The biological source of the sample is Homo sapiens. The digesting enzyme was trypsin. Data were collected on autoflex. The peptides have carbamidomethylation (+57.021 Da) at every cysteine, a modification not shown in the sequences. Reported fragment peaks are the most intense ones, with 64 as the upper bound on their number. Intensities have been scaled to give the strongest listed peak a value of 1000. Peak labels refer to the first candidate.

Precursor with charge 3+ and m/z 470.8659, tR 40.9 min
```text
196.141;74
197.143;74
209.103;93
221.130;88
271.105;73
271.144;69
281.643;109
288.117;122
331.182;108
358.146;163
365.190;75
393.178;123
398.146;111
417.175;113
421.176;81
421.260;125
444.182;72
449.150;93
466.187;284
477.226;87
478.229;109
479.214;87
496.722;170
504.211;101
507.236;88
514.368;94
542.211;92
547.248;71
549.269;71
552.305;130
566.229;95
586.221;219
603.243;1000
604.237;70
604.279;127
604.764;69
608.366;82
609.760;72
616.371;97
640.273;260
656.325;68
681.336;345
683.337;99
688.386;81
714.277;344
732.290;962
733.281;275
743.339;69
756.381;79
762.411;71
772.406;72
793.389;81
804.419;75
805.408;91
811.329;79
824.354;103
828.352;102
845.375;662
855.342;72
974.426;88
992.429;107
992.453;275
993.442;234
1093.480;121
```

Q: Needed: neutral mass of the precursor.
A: With 1.00728 as the proton mass, (m/z − 1.00728) × 3 = 1409.576 Da.

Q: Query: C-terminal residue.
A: It is arginine (R).

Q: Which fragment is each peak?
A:
466.19  y3
603.24  y4
732.29  y5
845.38  y6
992.45  y7
496.72  y7(2+)
1093.48  y8
547.25  y8(2+)
604.76  y9(2+)
640.27  y10(2+)
566.23  b5
586.22  y4-17
714.28  y5-18
828.35  y6-17
974.43  y7-18
288.12  internal ADT
398.15  internal EHM

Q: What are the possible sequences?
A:
1. MADTFLEHMCR	0.99

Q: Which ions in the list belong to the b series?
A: b5.

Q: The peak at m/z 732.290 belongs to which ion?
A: That peak, m/z 732.290, is y5: the last 5 residues (EHMCR), charge 1+.

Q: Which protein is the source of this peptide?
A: Pyruvate kinase PKM (PKM, P14618), residues 22 to 32.

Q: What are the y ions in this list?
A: y3, y4, y5, y6, y7, y8, y9 and y10.